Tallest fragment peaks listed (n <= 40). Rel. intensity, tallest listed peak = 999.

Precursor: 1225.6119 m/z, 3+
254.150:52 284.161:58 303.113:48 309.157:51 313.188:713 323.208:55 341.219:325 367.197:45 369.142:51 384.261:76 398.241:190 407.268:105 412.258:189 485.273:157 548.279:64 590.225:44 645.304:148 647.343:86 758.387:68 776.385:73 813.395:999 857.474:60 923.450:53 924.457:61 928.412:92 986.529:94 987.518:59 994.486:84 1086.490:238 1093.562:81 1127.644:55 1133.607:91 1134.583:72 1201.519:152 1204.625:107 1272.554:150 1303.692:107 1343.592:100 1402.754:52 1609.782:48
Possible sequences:
1) AQLVPLPVSTYVEFAVVATDC(cam)AAADGTDPAC(cam)SGPPK [90%]
Formula: C161H252N40O54S2
Share of listed intensity explained: 71%
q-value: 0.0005
Protein: Alpha-2-HS-glycoprotein (AHSG, O70159)
Organism: Cavia porcellus
Measured neutral mass: 3673.814 Da
Stretches of unproven order: A1-L3, P5-A22, G26-D28, P29-A30, P34-K36
Ions assigned:
254.150 52 n/a
284.161 58 int(PVS)
303.113 48 int(C(cam)AA)
309.157 51 n/a
313.188 713 b3
323.208 55 y3-H2O
341.219 325 y3
367.197 45 n/a
369.142 51 n/a
384.261 76 a4
398.241 190 y4
407.268 105 int(VPLP)
412.258 189 b4
485.273 157 y5
548.279 64 n/a
590.225 44 n/a
645.304 148 y6
647.343 86 int(PVSTYV)
758.387 68 n/a
776.385 73 n/a
813.395 999 y8
857.474 60 n/a
923.450 53 n/a
924.457 61 n/a
928.412 92 n/a
986.529 94 n/a
987.518 59 n/a
994.486 84 n/a
1086.490 238 y11
1093.562 81 n/a
1127.644 55 n/a
1133.607 91 n/a
1134.583 72 n/a
1201.519 152 y12
1204.625 107 n/a
1272.554 150 y13
1303.692 107 n/a
1343.592 100 y14
1402.754 52 n/a
1609.782 48 n/a

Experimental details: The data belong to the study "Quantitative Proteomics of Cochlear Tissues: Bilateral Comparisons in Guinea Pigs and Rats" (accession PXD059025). Species listed for the study: Rattus norvegicus and Cavia porcellus. Experimental condition: run type: fraction series; material: cochlea (whole tissue); health: healthy; extract: SDS-PAGE in-gel trypsin digest; fraction: gel slice 4. Protein cleavage by trypsin. The spectra come from Q Exactive, and fragmentation was by HCD.